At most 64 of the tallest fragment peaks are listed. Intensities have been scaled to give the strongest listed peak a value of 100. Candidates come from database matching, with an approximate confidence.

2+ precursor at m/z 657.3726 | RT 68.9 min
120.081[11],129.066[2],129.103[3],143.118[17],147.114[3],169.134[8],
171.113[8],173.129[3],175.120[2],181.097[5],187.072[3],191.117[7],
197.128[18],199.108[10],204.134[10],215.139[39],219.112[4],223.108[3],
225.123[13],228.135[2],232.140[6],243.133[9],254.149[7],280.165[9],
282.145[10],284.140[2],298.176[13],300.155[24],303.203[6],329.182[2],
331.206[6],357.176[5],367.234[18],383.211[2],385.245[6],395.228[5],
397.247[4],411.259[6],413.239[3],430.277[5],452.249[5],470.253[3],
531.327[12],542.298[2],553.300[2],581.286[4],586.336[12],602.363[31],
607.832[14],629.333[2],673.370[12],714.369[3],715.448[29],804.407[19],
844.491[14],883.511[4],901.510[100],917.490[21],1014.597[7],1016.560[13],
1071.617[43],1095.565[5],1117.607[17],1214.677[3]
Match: VPTVLMSPWVGK
Match confidence: very likely, 90%
PTMs: none | Calculated monoisotopic mass: 1312.7213 Da | Error: +7.1 ppm | Protein match: DNA, SC103 (AO090103000073, Q2TYX2) | Organism: Aspergillus oryzae
Fragment assignments:
129.103,y1-18
147.114,y1
169.134,a2
197.128,b2
204.134,y2
280.165,b3-18
298.176,b3
303.203,y3
383.211,int(PWV)
397.247,b4
411.259,int(PTVL)
542.298,int(PTVLM)
586.336,y5
607.832,y11(2+)
629.333,int(PTVLMS)
673.370,y6
804.407,y7
917.490,y8
1016.560,y9
1117.607,y10
Further peaks fit a co-eluting peptide: EIGIGEIATVVGR (2+, m/z 657.37): y1 175.120, y2 232.140, b2 243.133, b3 300.155, b4 413.239, y4 430.277, y5 531.327, y6 602.363, y7 715.448, y8 844.491, y9 901.510, y10 1014.597, y11 1071.617

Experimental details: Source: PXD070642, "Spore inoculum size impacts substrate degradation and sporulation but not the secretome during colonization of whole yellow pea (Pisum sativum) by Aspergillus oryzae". The study covers Lathyrus oleraceus and Aspergillus oryzae RIB40. Aqueous extracts of colonized peas; SDC lysis, TCEP/CAA reduction-alkylation, Lys-C/trypsin digestion, C18 cleanup; nanoLC C18 85 min gradient, Orbitrap Exploris 480 DDA HCD, technical triplicates. Conditions of this sample: material: aqueous extract of colonized pea; time: 7 days; medium: whole yellow pea (solid-state fermentation). Protease used: trypsin. Data acquired on Orbitrap Exploris 480.